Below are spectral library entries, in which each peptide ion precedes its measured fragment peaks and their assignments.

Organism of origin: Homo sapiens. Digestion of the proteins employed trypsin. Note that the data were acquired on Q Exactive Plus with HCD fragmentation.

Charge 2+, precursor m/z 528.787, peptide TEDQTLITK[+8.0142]
110.0715[3%]|116.0709[4%]|129.0658[2%]|129.1017[5%]|130.0503[2%]|
130.0870[2%]|133.0611[2%]|136.0759[5%]|137.1036[5%]|137.1168[9%] [y1-H2O]|
140.0707[18%]|141.0655[2%]|142.0868[2%]|143.1186[3%]|145.0977[3%]|
147.0765[2%]|147.1128[2%]|155.1273[17%] [y1]|158.0813[3%]|159.0764[4%]|
167.0816[3%]|168.0656[14%]|170.0451[3%]|173.1289[3%]|175.1204[2%]|
181.0610[3%]|183.1496[2%]|185.0927[18%]|186.0766[3%]|187.0723[3%]|
187.1446[5%] [int. TL-CO]|201.0689[2%]|203.0776[2%]|203.1027[100%] [a2]|203.1271[3%]|
212.1023[2%] [int. QT-H2O]|213.0873[6%] [b2-H2O]|215.1157[2%]|215.1393[7%] [int. TL]|227.0664[4%]|
230.1145[3%] [int. QT]|231.0977[36%] [b2]|238.1658[6%] [y2-H2O]|244.0926[9%] [int. DQ]|248.1609[2%]|
249.1629[2%]|251.1798[5%]|256.1749[32%] [y2]|256.2075[2%]|257.0853[2%]|
279.0990[2%]|279.1340[12%]|298.2132[2%]|302.1187[4%]|310.1022[2%]|
317.1425[2%]|325.1894[2%] [int. QTL-H2O]|327.1305[11%] [int. DQT-H2O]|328.1172[5%] [b3-H2O]|328.2236[2%] [int. TLI]|
340.1648[2%]|343.1990[2%] [int. QTL]|345.1416[13%] [int. DQT]|346.1299[5%]|355.1245[2%] [int. EDQ-H2O]|
363.1529[2%]|369.2583[18%] [y3]|373.1376[2%] [int. EDQ]|415.1637[4%]|430.2313[2%]|
438.1644[2%]|440.2141[20%]|441.2112[5%]|456.1758[4%] [b4-H2O]|458.2253[13%] [int. DQTL]|
474.1849[3%] [b4]|482.3433[8%] [y4]|484.2112[2%]|519.7817[2%] [p-H2O^2]|540.3008[2%]|
551.2458[3%]|553.3053[2%]|557.2150[2%]|569.2571[3%]|571.3105[3%]|
583.3923[15%] [y5]|593.3076[2%]|654.3456[2%]|659.3496[4%]|670.3116[2%] [b6-H2O]|
693.4423[3%] [y6-H2O]|694.4262[6%] [y6-NH3]|711.4480[10%] [y6]|726.3530[2%]|808.4780[4%]|
809.4602[4%]|825.4884[3%]|826.4783[51%] [y7]|937.5107[4%] [y8-H2O]|955.5229[8%] [y8]
Chance of being right: 99%

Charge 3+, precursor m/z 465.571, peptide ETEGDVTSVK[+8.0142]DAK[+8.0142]
145.0973[4%]|147.1148[4%]|150.0555[5%]|155.1272[34%] [y1]|158.0808[11%]|
159.1127[4%] [int. SV-CO]|161.0913[3%] [int. TS-CO]|167.0820[21%]|168.0657[8%]|169.0597[14%] [int. EG-H2O]|
171.0760[5%] [int. TS-H2O]|173.0557[6%] [int. GD]|173.1294[8%] [int. VT-CO]|183.1138[5%] [int. VT-H2O]|185.0921[66%]|
187.0719[7%] [int. EG]|187.1081[20%] [int. SV]|189.0887[5%] [int. TS]|195.0768[26%]|201.1237[9%] [int. VT]|
203.1027[32%] [a2]|208.1550[6%] [y2-H2O]|213.0874[43%] [b2-H2O]|215.1025[4%] [int. DV]|225.1642[5%]|
226.1211[4%]|226.1643[100%] [y2]|231.0977[16%] [b2]|234.1357[3%]|236.1863[3%] [int. VK[+8.0142]]|
237.1227[4%]|252.1422[4%] [int. K[+8.0142]D]|256.0942[3%]|270.1462[6%]|272.1243[10%] [int. GDV]|
284.0878[20%] [int. EGD-H2O]|296.1238[6%]|298.1402[3%]|302.0993[16%] [int. EGD]|323.1795[4%] [y3-H2O]|
324.1187[7%]|332.2044[10%] [y6^2]|337.1526[3%]|341.1920[20%] [y3]|342.1299[4%] [b3-H2O]|
351.2144[4%] [int. VK[+8.0142]D]|355.1619[22%]|361.0271[9%]|362.0267[10%]|369.2165[3%]|
373.1710[12%] [int. GDVT]|373.7217[4%] [y7-H2O^2]|382.2250[3%]|382.7277[26%] [y7^2]|383.1600[5%]|
393.6866[5%]|420.2288[3%]|423.2582[6%] [y8-H2O^2]|432.0881[8%]|432.2618[17%] [y8^2]|
433.2709[3%]|438.2404[15%]|442.1968[5%]|459.2901[6%] [y4-H2O]|477.3031[27%] [y4]|
478.1625[4%]|484.2075[7%]|489.7769[8%] [y9^2]|509.2823[8%] [y10-H2O^2]|514.1770[4%] [b5-H2O]|
518.2878[27%] [y10^2]|539.2943[20%]|564.7914[4%]|573.8038[26%] [y11-H2O^2]|576.3702[18%] [y5]|
582.8091[9%] [y11^2]|585.2840[3%]|610.3292[6%]|638.3600[9%]|645.3904[6%] [y6-H2O]|
662.3996[7%]|663.4026[65%] [y6]|665.3016[3%]|689.3120[5%]|717.3668[5%]|
745.3749[3%]|746.4360[9%] [y7-H2O]|753.3958[3%]|763.4501[8%]|764.4496[85%] [y7]|
810.4144[21%]|811.4051[6%]|824.4290[4%]|832.3842[4%]|863.5240[11%] [y8]|
881.4361[3%]|921.4393[13%]|939.4501[5%]|978.5284[4%]|1035.5731[5%] [y10]
Chance of being right: 99%

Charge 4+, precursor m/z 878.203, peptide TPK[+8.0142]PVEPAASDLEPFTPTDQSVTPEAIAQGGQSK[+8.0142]
242.1589[7%] [y2]|243.1343[6%] [int. LE]|245.1295[15%] [int. PF]|281.0592[6%]|288.1018[29%]|
298.1408[25%] [int. EPA]|314.1345[12%] [int. PTD]|316.0965[20%]|326.1731[6%] [int. PVE]|346.1768[22%] [int. PFT]|
399.1884[8%] [int. TPEA]|411.2251[6%] [int. PEAI]|414.7398[8%] [b8^2]|422.2880[6%]|442.1938[37%] [int. PTDQ]|
450.2572[20%] [b9^2]|484.2623[29%] [y5]|500.2519[11%]|507.2548[11%]|511.2244[9%]|
529.2331[9%]|537.7587[6%]|538.2713[9%]|542.2828[13%] [b11-H2O^2]|543.2783[9%]|
543.7931[6%]|547.2906[46%] [y11^2]|551.2894[34%] [b11^2]|559.3316[7%] [int. PK[+8.0142]PVE]|593.8204[6%]|
594.3136[7%] [y6-H2O]|595.2958[9%] [y6-NH3]|597.8154[12%] [y12^2]|607.8329[7%] [b12^2]|610.2917[10%]|
612.3268[17%] [y6]|628.3005[8%]|659.3076[9%] [int. PFTPTD]|660.3868[22%] [b6]|672.3500[16%] [b13^2]|
675.3499[11%]|679.3704[7%]|683.3586[49%] [y7]|684.3350[17%]|703.3827[11%]|
707.3644[8%]|711.3364[11%]|729.3400[12%]|767.3596[8%]|787.3653[9%]|
796.4410[23%] [y8]|828.4819[11%] [b8]|856.3846[13%]|867.4764[27%] [y9]|874.3982[8%]|
899.5106[12%] [b9]|902.4589[6%] [y18-H2O^2]|911.4626[11%] [y18^2]|932.4344[8%]|955.4516[12%]|
973.4725[8%]|996.5289[14%] [y10]|998.0519[10%]|998.5234[12%]|1006.0304[6%]|
1009.4816[7%]|1056.5042[11%]|1074.5131[17%]|1075.5364[16%] [y21-NH3^2]|1082.5883[10%]|
1083.5769[6%]|1084.0425[7%] [y21^2]|1084.5496[17%] [b11-NH3]|1085.5581[22%] [b11-NH3 isotope]|1089.5835[8%]|
1090.5918[9%]|1092.5712[7%]|1093.5737[100%] [y11]|1100.5535[7%]|1101.5681[31%] [b11]|
1124.4492[7%]|1145.5884[6%]|1153.6278[8%]|1186.6113[10%]|1194.6268[27%] [y12]|
1211.4547[12%]|1212.4821[8%]|1214.6843[6%]|1215.6477[10%]|1293.6927[7%] [y13]|
1335.6853[9%]|1343.6957[52%] [b13]|1380.7332[9%] [y14]|1382.7418[12%]|1439.5142[13%]|
1442.5254[10%]|1495.8215[10%]|1688.8682[8%] [b16]|1689.8700[10%] [b16 isotope]|2209.2114[7%]
Chance of being right: 99%